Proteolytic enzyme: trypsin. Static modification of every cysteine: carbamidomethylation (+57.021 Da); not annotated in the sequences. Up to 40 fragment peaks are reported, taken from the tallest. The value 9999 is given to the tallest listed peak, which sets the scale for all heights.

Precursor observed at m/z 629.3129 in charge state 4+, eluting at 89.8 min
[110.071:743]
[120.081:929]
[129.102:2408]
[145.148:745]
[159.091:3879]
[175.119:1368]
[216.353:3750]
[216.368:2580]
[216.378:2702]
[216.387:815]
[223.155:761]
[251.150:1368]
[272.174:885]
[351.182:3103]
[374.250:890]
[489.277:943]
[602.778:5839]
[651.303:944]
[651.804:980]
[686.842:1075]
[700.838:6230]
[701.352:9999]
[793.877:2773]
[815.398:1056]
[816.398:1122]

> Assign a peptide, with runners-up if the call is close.
HLMEISQNHNPVWINPDDAKR
Match probability: 99%
Close rivals: none found

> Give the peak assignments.
mz,ion
110.071,H immonium
159.091,W immonium
175.119,y1
223.155,a2
251.150,b2
351.182,y6^2
374.250,y3
489.277,y4
602.778,b10^2
651.303,b11^2
651.804,b11^2 M+1
700.838,b12^2
701.352,y6
793.877,b13^2
815.398,y7

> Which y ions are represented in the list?
y1, y3, y4, y6 and y7.

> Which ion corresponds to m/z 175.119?
Ion: y1. m/z: 175.119. Corresponds to the last residue (R), charge 1+.